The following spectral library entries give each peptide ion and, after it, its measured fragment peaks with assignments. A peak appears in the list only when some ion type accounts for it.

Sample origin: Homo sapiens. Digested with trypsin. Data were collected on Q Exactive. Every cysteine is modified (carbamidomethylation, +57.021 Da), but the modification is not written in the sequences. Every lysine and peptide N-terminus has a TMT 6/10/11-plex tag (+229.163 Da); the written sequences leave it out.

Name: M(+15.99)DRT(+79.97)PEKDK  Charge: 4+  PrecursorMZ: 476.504
112.087	26	imm. R-NH3
230.170	100	tag ion
366.189	18	b4-H3PO4^2+
376.275	47	y1
424.783	20	y3^2+
428.233	53	b2-CH4SO
480.298	8	y4-H2O^2+
489.304	11	y4^2+
491.302	16	y2
537.831	63	y5^2+
Estimated confidence: confident, 99%

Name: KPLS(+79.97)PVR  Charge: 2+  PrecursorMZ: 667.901
112.087	5	imm. R-NH3
175.119	39	y1
230.170	82	tag ion
354.214	7	y3-NH3
371.239	30	y3
433.797	6	b4-H3PO4^2+
440.261	6	y4-H3PO4
482.322	8	b5-H3PO4^2+
559.432	19	a1
587.427	50	b1
618.912	100	parent-H3PO4^2+
650.397	32	y6-H3PO4
769.566	5	a3
866.584	13	b4-H3PO4
Estimated confidence: confident, 99%

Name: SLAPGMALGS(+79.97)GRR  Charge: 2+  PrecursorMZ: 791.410
112.087	6	imm. R-NH3
158.092	7	y1-NH3
175.119	42	y1
230.170	100	tag ion
286.121	8	internal-PGM
289.207	13	a1
317.202	38	b1
331.218	5	y2
357.158	7	internal-APGM
402.291	20	a2
412.276	5	b2-H2O
430.286	50	b2
470.243	4	internal-PGMAL
473.327	19	a3
501.323	48	b3
742.418	23	parent-H3PO4^2+
758.444	7	a6
786.439	9	b6
857.476	11	b7
970.557	4	b8
983.519	9	y10-H3PO4
1027.573	5	b9
1309.727	6	b12-H3PO4
Estimated confidence: confident, 99%